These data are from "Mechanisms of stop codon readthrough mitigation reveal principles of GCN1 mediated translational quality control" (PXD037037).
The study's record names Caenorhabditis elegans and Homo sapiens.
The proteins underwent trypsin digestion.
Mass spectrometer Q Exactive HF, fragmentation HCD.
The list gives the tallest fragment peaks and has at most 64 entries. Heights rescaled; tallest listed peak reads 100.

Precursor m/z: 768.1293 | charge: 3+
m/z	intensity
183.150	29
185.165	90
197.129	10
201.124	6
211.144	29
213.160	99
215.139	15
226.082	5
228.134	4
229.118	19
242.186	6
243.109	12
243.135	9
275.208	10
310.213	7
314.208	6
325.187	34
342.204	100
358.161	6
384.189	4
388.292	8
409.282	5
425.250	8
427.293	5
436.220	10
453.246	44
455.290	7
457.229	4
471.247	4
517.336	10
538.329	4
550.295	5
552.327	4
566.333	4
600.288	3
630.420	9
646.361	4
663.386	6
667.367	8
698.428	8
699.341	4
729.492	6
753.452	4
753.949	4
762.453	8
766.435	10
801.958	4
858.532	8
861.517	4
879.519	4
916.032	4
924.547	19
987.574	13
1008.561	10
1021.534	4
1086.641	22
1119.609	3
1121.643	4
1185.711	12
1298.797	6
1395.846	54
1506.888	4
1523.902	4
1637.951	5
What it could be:
  IVEIPLNQPLVVEEVIELKK (confidence 99%)
Mods: none | Elemental formula: C107H184N24O31 | Monoisotopic mass: 2301.3559 Da | Error: +4.4 ppm | Explained intensity: 88% | Cleavages seen: 16 of 19 | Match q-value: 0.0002 | Protein match: Ribosome-binding protein 1 (tcc-1, Q9GRZ9) | Location: 476-495 | Taxon: Caenorhabditis elegans | Precursor neutral mass: 2301.366 Da | Residues whose order the peaks leave open: I1-V2, P5-L6
Ion assignments: IP-CO internal at 183.15, a2 at 185.17, VE-CO internal at 201.12, IP internal at 211.14, b2 at 213.16, EI-CO internal at 215.14, LN internal at 228.13, VE internal at 229.12, LK internal at 242.19, NQ internal at 243.11, EI internal at 243.14, y2 at 275.21, PLV internal at 310.21, a3 at 314.21, PLN internal at 325.19, b3 at 342.20, VEE internal at 358.16, y3 at 388.29, PLVV internal at 409.28, a4 at 427.29, PLNQ internal at 453.25, b4 at 455.29, VVEE internal at 457.23, EEVI internal at 471.25, y4 at 517.34, PLNQP internal at 550.30, y5 at 630.42, PLNQPL internal at 663.39, PLVVEE internal at 667.37, y12++ at 698.43, y6 at 729.49, y13-H2O++ at 753.45, y13-NH3++ at 753.95, y13++ at 762.45, y7 at 858.53, y16-NH3++ at 916.03, y16++ at 924.55, y8 at 987.57, y9 at 1086.64, y10 at 1185.71, y11 at 1298.80, y12 at 1395.85, y13-NH3 at 1506.89, y13 at 1523.90, y14 at 1637.95